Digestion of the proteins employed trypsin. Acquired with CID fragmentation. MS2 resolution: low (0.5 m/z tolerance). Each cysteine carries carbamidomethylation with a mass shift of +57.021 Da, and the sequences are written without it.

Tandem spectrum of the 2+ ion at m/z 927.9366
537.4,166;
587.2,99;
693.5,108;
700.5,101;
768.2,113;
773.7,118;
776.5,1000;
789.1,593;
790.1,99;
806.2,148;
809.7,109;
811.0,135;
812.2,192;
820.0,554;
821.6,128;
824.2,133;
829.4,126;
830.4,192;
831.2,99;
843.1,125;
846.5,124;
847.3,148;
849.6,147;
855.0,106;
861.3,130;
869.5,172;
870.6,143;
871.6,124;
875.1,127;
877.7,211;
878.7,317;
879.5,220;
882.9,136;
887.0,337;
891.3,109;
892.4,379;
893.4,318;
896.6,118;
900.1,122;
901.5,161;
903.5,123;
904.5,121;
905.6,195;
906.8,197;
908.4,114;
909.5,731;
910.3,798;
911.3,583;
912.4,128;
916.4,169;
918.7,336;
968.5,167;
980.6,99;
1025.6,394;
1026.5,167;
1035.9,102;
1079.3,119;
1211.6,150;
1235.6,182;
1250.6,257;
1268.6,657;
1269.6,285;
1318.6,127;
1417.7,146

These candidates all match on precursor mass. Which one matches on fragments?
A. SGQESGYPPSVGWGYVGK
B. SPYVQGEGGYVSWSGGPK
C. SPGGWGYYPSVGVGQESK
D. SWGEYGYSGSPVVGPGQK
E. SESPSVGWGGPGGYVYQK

The answer is E, SESPSVGWGGPGGYVYQK. Matched ions (b and y): 2 for A, 2 for B, 0 for C, 1 for D and 14 for E.

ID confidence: very high
Fragment assignments: y15^2+ 776.5, y12 1268.6, y16^2+ 820.0, y10 1025.6, prec-H2O^2+ 918.7, y12 isotope 1269.6, b8 830.4, b8-H2O 812.2, y9 968.5, y10 isotope 1026.5, y4 537.4, y11 1211.6, b15 1417.7, b14 1318.6, y5 700.5, b8 isotope 831.2, b6 587.2